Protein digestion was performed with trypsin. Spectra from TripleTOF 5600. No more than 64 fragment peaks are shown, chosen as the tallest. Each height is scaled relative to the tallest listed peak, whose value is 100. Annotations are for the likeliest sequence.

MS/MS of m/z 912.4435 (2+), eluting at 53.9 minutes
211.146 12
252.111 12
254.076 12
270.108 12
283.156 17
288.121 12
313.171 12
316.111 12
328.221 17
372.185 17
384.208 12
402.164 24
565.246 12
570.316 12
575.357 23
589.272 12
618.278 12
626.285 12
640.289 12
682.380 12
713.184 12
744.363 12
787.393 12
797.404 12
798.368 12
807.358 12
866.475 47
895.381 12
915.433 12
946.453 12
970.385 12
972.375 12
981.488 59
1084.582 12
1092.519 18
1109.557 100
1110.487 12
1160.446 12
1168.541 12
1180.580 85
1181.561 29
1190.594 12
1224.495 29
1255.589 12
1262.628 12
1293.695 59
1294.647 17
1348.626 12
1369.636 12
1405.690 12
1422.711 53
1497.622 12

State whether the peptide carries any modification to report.
No reportable modification.

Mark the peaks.
y(5) 575.357 | y(7) 866.475 | y(8) 981.488 | y(9) 1109.557 | y(10) 1180.580 | y(11) 1293.695 | y(12) 1422.711 | b(4) 402.164 | b(12) 1348.626 | y(9)-17 1092.519 | y(12)-17 1405.690 | b(6)-18 626.285 | internal-TGE-18 270.108 | internal-TGE 288.121

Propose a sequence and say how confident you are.
  NTGEELAQDYQVTLSR (near certain, 99%)

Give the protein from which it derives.
IQ motif containing GTPase activating protein 2 (iqgap2, A0A8C7UM43), residues 246 to 261; number of other genes with the same peptide: 1.

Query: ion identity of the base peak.
It is y(9) at m/z 1109.557: the last 9 residues (QDYQVTLSR), charge 1+.

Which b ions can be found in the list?
b4 and b12.

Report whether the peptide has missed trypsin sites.
Count: 0.